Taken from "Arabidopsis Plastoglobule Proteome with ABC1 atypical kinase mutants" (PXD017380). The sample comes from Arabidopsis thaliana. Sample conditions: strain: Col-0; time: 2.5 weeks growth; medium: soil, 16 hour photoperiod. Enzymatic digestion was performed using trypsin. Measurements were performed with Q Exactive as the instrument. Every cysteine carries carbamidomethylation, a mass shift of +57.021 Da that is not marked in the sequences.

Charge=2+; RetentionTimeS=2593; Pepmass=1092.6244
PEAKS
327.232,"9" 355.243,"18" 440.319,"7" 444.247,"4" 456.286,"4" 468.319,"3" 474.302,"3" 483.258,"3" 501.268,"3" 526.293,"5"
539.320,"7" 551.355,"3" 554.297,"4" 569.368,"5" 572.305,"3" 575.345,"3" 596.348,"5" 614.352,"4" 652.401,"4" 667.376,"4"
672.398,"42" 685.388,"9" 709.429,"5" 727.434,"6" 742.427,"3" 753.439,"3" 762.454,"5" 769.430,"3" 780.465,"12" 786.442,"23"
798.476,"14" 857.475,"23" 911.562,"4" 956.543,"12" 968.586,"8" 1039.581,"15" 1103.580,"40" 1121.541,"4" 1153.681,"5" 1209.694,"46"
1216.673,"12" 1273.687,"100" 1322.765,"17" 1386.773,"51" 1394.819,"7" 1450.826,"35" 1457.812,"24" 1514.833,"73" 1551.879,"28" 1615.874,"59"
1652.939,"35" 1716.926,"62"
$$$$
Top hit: ILAGLTTGALGIM(ox)VANPTDLVK (very strong, 99%)
Elemental formula: C97H170N24O30S
Theoretical neutral mass: 2183.2235 Da
Error: +4.9 ppm
Explained intensity: 85%
Species: Arabidopsis thaliana
Measured neutral mass: 2183.234 Da
Order not shown by the fragments: I1-L5, T18-K22
Matched peaks: y5 = 575.345 | y6 = 672.398 | y7 = 786.442 | y8 = 857.475 | y9 = 956.543 | y10 = 1103.580 | y11 = 1216.673 | y12 = 1273.687 | y13 = 1386.773 | y14 = 1457.812 | y15 = 1514.833 | y16 = 1615.874 | y17 = 1716.926 | b5 = 468.319 | b6 = 569.368 | b8 = 727.434 | b9 = 798.476 | b10 = 911.562 | b11 = 968.586 | y4-H2O = 456.286 | y10-CH4SO = 1039.581 | y12-CH4SO = 1209.694 | y15-CH4SO = 1450.826 | y16-CH4SO = 1551.879 | y17-CH4SO = 1652.939 | b6-H2O = 551.355 | b7-H2O = 652.401 | b8-H2O = 709.429 | b9-H2O = 780.465 | internal PTDLV = 526.293